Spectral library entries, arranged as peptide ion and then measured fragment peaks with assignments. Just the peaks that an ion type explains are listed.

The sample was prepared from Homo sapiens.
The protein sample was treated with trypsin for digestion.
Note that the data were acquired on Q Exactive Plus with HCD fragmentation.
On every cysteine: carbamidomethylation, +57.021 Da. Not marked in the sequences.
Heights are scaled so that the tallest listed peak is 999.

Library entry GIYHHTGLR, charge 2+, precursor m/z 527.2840
[74.061, 113] "imm. T",[86.097, 656] "imm. L/I",[110.072, 999] "imm. H",[112.087, 81] "imm. R-NH3",[136.076, 664] "imm. Y"
[141.066, 111] "internal-TG-H2O",[143.118, 507] "a(2)",[158.092, 82] "y(1)-NH3",[159.076, 452] "internal-TG",[171.113, 162] "b(2)"
[175.119, 578] "y(1)",[273.135, 182] "internal-YH-CO",[292.169, 124] "y(5)++",[301.131, 214] "internal-YH",[345.224, 99] "y(3)"
[351.693, 103] "y(6)-H2O++",[360.699, 481] "y(6)++",[442.231, 320] "y(7)++",[443.240, 111] "a(4)",[446.272, 305] "y(4)"
[471.232, 92] "b(4)",[565.318, 74] "y(5)-H2O",[583.331, 856] "y(5)",[720.389, 400] "y(6)",[866.419, 146] "y(7)-NH3"
[883.455, 202] "y(7)"
Estimated confidence: 0.99

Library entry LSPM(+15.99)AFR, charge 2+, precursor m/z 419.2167
[60.045, 28] "imm. S",[70.066, 171] "imm. P",[86.097, 999] "imm. L/I",[112.087, 27] "imm. R-NH3",[120.081, 107] "imm. F"
[158.092, 29] "y(1)-NH3",[173.129, 27] "a(2)",[175.119, 178] "y(1)",[201.124, 21] "b(2)",[393.225, 27] "y(3)"
[410.218, 39] "prec-H2O++",[476.265, 21] "y(4)-CH4SO"
Estimated confidence: 0.85

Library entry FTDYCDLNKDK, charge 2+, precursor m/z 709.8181
[120.081, 980] "imm. F",[129.102, 999] "y(1)-H2O",[130.087, 247] "y(1)-NH3",[136.076, 940] "imm. Y",[147.113, 587] "y(1)"
[221.128, 460] "a(2)",[231.113, 119] "b(2)-H2O",[249.123, 263] "b(2)",[262.138, 115] "y(2)",[346.140, 172] "b(3)-H2O"
[364.148, 223] "b(3)",[504.276, 114] "y(4)",[528.245, 167] "y(8)++",[585.757, 136] "y(9)++",[636.278, 195] "y(10)++"
[732.393, 182] "y(6)",[892.417, 304] "y(7)",[1055.481, 315] "y(8)",[1170.507, 445] "y(9)"
Estimated confidence: 0.99

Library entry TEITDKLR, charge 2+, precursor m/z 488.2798
[74.061, 166] "a(1)",[84.045, 144] "imm. E-H2O",[84.081, 329] "imm. K-NH3",[86.097, 999] "imm. L/I",[88.040, 40] "imm. D"
[102.055, 132] "imm. E",[112.087, 51] "imm. R-NH3",[158.092, 40] "y(1)-NH3",[175.119, 303] "y(1)",[203.103, 272] "a(2)"
[231.097, 315] "b(2)",[288.203, 52] "y(2)",[316.689, 33] "y(5)++",[373.234, 92] "y(6)++",[416.298, 85] "y(3)"
[531.326, 61] "y(4)",[632.377, 209] "y(5)",[745.461, 221] "y(6)"
Estimated confidence: 0.99